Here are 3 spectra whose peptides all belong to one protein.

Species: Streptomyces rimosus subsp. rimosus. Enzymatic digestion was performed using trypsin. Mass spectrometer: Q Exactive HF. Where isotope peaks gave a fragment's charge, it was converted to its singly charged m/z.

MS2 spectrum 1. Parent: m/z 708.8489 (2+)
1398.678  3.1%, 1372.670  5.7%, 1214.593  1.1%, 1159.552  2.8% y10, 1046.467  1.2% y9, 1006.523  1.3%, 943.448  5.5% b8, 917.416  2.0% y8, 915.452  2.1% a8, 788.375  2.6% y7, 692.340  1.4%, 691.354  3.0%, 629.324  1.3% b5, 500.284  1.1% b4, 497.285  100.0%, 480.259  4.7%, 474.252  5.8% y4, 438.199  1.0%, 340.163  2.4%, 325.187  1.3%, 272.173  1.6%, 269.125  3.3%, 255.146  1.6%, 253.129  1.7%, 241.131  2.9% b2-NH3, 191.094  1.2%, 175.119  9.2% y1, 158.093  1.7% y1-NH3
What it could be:
#1 TRLEEGQEPMAR (very high, 99%)

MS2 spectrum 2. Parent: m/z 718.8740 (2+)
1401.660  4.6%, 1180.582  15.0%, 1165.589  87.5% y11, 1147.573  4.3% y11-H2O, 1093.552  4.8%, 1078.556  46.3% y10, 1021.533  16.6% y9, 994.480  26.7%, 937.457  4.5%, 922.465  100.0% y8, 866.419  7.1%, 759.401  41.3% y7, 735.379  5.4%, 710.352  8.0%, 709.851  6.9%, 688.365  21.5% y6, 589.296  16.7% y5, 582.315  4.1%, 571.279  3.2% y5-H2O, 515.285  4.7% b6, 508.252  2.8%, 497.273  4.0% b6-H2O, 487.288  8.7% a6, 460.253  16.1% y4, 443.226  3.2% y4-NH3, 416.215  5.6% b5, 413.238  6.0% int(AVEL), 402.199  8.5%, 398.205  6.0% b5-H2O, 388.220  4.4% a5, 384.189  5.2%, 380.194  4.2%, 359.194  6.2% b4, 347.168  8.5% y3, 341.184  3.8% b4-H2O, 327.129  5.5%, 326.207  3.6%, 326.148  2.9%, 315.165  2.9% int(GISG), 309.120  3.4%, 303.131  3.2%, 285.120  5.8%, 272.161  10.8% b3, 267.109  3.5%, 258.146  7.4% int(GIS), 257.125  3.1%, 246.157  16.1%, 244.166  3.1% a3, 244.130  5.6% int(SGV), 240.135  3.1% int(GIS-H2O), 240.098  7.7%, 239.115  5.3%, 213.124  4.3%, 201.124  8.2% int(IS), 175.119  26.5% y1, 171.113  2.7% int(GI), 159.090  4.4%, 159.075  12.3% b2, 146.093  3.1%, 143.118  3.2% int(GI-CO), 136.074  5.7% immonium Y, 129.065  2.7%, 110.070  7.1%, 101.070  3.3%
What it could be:
#1 TGISGVYAVELGDR (very high, 99%)

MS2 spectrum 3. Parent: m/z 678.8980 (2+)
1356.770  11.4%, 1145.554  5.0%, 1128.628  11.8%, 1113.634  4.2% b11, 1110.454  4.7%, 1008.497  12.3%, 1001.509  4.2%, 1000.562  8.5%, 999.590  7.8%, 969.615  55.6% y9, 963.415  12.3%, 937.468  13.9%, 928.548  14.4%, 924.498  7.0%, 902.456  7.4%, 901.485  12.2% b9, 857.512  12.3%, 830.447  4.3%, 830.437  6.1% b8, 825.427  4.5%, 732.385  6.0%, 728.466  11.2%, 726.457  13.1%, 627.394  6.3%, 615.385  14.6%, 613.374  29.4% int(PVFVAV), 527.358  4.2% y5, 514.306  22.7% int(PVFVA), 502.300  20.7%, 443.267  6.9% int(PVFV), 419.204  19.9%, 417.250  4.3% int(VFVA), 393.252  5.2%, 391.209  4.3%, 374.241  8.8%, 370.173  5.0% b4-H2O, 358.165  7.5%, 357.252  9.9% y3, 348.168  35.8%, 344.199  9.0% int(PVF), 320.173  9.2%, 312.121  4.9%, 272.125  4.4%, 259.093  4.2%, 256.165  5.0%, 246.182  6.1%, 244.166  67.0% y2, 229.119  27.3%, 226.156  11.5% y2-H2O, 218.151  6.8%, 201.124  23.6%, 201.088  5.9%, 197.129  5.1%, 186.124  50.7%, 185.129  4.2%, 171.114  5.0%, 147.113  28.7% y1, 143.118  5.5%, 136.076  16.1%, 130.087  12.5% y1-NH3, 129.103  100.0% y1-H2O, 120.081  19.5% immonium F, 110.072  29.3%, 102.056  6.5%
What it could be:
#1 DSGKPVFVAVLPK (very high, 99%)

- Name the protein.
  DUF5129 domain-containing protein (SRIMR7_04930, A0ABY3YVE8).

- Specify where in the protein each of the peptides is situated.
  DSGKPVFVAVLPK (84-96), TGISGVYAVELGDR (113-126), TRLEEGQEPMAR (353-364).

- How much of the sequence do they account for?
  A total of 39 of 467 residues (8%).